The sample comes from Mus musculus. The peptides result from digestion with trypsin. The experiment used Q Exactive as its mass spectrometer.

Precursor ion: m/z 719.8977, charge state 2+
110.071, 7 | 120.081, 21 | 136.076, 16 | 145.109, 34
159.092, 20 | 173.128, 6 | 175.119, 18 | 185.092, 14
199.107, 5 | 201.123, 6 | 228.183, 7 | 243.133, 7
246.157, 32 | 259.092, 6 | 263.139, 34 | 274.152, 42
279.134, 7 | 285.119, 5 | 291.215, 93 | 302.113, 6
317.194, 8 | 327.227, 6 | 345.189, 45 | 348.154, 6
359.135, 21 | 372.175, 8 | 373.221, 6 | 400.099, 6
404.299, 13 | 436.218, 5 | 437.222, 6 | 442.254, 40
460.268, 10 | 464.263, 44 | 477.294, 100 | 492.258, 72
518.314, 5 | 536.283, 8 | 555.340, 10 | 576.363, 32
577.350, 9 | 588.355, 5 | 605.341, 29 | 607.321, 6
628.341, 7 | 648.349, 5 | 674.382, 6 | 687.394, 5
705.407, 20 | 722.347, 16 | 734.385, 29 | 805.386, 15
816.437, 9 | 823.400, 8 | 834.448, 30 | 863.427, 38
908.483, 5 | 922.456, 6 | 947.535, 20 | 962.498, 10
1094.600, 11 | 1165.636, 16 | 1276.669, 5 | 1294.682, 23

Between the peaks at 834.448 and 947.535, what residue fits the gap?
The gap is 113.087, which matches leucine or isoleucine (L/I), residue mass 113.084.

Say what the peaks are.
F immonium at 120.081, whole tag at 145.109, W immonium at 159.092, int(LE) at 243.133, a1 at 246.157, int(EE) at 259.092, b1 at 274.152, y1 at 291.215, a2 at 317.194, b2 at 345.189, int(LEE) at 372.175, y2-NH3 at 460.268, a3 at 464.263, y2 at 477.294, b3 at 492.258, y3 at 576.363, a4 at 577.350, b4 at 605.341, y4-H2O at 687.394, y4 at 705.407, b5 at 734.385, y5-H2O at 816.437, y5 at 834.448, b6 at 863.427, y6 at 947.535, b7 at 962.498, y7 at 1094.600, y8 at 1165.636

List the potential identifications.
[iTRAQ4plex]-EAFLEEVWK[iTRAQ4plex] 0.99

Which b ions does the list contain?
b1, b2, b3, b4, b5, b6 and b7.